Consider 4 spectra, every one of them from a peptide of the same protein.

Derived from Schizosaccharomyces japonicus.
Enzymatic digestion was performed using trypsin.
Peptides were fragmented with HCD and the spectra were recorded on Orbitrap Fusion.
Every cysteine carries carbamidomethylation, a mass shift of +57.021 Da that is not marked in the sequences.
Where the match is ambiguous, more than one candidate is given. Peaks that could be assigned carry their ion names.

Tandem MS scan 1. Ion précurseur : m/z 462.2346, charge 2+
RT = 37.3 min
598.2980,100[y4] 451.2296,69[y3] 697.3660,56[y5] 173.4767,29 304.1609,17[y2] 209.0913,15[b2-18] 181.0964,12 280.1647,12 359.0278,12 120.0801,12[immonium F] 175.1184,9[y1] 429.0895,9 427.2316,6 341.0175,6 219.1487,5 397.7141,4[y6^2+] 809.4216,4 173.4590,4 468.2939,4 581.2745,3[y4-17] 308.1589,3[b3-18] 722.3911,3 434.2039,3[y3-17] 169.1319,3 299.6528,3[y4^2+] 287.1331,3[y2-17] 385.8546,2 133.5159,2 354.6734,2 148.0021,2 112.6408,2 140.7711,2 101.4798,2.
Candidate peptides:
- EPVFFER 99%

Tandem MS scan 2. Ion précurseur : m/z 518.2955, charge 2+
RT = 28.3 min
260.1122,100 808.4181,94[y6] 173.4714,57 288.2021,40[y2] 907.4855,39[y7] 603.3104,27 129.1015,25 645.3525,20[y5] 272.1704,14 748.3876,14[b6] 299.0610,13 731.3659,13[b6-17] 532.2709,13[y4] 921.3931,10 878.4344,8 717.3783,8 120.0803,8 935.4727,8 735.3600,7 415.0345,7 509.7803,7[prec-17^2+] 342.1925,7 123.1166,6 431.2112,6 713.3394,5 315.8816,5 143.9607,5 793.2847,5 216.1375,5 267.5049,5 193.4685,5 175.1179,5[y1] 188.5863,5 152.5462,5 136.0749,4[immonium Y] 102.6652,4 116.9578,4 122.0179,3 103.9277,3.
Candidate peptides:
- KVYIEDLR 99%

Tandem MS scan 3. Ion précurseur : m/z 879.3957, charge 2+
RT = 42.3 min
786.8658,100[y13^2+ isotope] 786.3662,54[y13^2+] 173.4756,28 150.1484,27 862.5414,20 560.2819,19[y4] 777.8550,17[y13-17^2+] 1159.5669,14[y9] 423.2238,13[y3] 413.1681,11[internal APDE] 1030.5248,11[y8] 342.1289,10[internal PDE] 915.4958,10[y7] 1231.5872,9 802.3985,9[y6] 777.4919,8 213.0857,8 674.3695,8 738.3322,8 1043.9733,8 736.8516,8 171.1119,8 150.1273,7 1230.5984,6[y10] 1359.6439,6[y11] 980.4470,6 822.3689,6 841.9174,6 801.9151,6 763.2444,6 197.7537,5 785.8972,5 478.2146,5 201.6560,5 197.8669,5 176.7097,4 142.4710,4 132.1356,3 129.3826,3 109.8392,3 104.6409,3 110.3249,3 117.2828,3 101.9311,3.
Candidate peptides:
- DAPDEAEDLEIHFEK 99%

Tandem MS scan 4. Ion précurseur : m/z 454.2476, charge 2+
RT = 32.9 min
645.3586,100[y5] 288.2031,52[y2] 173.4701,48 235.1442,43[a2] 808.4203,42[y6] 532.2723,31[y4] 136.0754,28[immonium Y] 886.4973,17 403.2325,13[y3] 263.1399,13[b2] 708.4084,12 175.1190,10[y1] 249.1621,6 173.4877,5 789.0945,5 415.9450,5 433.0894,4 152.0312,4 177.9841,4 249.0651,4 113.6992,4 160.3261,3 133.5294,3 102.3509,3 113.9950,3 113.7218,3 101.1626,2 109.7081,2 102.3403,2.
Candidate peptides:
- VYIEDLR 99%

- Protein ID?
  Argininosuccinate synthase (arg12, B6K771).

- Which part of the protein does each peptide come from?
  KVYIEDLR (60-67), VYIEDLR (61-67), EPVFFER (149-155), DAPDEAEDLEIHFEK (217-231).

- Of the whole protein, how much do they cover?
  7% coverage, from 30 of 411 residues.